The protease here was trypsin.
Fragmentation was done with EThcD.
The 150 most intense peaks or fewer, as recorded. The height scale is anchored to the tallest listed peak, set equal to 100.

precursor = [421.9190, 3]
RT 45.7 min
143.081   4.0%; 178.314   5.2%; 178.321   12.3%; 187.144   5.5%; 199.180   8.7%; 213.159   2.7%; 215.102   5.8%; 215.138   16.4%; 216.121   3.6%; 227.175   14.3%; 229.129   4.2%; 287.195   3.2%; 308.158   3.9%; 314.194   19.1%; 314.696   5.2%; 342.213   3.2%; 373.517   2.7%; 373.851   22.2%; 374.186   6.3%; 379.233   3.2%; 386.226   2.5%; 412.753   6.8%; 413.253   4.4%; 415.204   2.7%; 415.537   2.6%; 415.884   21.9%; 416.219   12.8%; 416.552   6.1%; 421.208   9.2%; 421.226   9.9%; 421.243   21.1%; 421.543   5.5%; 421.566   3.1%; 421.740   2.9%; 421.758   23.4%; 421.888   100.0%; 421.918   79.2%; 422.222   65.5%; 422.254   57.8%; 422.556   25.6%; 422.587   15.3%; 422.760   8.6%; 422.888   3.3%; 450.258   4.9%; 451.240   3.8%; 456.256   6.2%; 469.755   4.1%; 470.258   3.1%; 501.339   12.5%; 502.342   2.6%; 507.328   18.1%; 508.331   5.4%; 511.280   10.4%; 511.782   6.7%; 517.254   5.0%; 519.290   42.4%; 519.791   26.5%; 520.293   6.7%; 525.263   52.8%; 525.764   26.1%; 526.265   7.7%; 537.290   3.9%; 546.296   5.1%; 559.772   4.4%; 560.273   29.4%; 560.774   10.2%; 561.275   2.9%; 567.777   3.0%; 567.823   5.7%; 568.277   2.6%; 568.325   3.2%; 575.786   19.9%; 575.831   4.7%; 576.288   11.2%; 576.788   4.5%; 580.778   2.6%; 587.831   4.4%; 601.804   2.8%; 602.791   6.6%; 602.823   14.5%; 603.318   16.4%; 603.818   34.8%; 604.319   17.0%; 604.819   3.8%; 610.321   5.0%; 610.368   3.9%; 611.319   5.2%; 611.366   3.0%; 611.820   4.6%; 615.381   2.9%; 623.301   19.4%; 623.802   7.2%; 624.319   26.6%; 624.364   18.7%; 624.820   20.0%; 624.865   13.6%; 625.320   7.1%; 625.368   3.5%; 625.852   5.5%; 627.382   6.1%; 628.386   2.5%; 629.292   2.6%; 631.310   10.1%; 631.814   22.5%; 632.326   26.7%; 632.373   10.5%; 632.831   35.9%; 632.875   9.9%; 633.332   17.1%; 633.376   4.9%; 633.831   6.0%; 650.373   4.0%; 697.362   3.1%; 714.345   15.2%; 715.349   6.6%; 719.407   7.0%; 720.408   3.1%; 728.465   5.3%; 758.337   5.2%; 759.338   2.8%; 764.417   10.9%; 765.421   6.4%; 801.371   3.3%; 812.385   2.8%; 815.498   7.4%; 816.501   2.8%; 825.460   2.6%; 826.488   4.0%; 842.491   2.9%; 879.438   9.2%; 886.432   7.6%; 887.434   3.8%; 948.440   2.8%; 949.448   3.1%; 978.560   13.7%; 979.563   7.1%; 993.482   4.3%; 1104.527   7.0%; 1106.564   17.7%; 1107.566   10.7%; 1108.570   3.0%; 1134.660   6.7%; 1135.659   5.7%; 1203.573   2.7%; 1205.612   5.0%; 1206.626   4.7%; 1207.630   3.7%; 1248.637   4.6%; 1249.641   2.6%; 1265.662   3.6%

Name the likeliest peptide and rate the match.
1. LLVGTNLSYRK (99%)

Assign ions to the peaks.
y8^2+ (469.76); y9^2+ (519.29); y10^2+ (575.83); z2 (287.20); z3 (450.26); z4 (537.29); z5 (650.37); z6 (764.42); z9^2+ (511.28); z10^2+ (567.82); b2 (227.18); c5 (501.34); c7 (728.47); c8 (815.50); c9 (978.56); c10 (1134.66); z6+1 (765.42); a2 (199.18); prec^3+ (421.92); prec^2+ (632.37); prec^3+ isotope (422.25); prec^3+ 2nd isotope (422.59); y8^2+ isotope (470.26); c5 isotope (502.34); z9^2+ isotope (511.78); y9^2+ isotope (519.79); y9^2+ 2nd isotope (520.29); z10^2+ isotope (568.33); prec^2+ isotope (632.88); prec^2+ 2nd isotope (633.38); c8 isotope (816.50); c9 isotope (979.56); c10 isotope (1135.66)

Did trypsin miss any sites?
1: after R10.

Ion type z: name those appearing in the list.
z2, z3, z4, z5, z6, z9 and z10.

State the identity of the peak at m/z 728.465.
That's c7 at m/z 728.465, in other words the first 7 residues (LLVGTNL), charge 1+.